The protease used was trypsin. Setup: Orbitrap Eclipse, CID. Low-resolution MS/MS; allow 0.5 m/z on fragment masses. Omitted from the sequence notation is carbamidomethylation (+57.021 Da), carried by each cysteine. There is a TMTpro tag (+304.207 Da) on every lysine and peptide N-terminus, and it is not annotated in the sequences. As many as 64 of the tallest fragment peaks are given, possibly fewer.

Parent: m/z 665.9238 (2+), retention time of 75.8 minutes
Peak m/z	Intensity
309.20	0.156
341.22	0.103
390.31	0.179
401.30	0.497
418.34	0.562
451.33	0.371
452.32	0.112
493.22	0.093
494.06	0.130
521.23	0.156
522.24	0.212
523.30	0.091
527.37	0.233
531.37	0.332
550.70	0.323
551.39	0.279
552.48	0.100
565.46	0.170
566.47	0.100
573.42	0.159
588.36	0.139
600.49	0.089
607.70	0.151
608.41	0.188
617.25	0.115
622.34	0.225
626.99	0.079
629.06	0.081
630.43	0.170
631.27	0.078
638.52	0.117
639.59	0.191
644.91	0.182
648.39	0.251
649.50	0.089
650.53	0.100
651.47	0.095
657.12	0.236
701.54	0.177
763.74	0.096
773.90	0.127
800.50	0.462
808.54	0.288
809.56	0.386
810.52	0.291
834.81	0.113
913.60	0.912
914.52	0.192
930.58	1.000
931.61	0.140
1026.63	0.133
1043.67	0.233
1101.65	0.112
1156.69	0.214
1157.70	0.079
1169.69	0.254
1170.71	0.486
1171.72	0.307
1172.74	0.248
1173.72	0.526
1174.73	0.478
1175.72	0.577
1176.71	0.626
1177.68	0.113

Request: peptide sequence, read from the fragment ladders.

For precursor m/z 665.9238 and charge 2+: neutral mass 1329.833 Da.

Series: y; read from: C-terminus; start: water plus a proton (19.018):
y(n) 401.30: +382.28 = a gap that this step does not resolve
y(n) 630.43: +229.13 = a mass that would fit D + N, or Q + T
y(n) 800.50: +170.07 = a mass that would fit A + V, or G + L/I
y(n) 913.60: +113.10 = L/I
Beyond the last y ion, up to the whole peptide (MH+): 417.24 = L/I with the terminal +304.21

b ladder from the N-terminus, baseline proton = 1.007:
b1 418.34: +417.33 = L/I with the terminal +304.21
b2 531.37: +113.03 = L/I
b3 588.36: +56.99 = G
b4 701.54: +113.18 = L/I
b6 930.58: +229.04 = a mass that would fit D + N, or Q + T
b7 1043.67: +113.09 = L/I
b8 1156.69: +113.02 = L/I
From the last b ion to the whole peptide (MH+ - H2O): 156.14 = R

Sequence with mass gaps: LLGL{229.04}LLR. I and L are not distinguished.

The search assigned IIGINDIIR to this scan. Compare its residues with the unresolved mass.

Gap 229.04 -> ND (229.070)
Whole peptide: calculated 1329.830 Da, measured 1329.833.

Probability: 0.99
Peak annotations:
390.31,a1
401.30,y3
418.34,b1
531.37,b2
588.36,b3
630.43,y5
631.27,y5 isotope
657.12,precursor-H2O^2+
701.54,b4
800.50,y7
913.60,y8
914.52,y8 isotope
930.58,b6
931.61,b6 isotope
1026.63,b7-NH3
1043.67,b7
1156.69,b8
1157.70,b8 isotope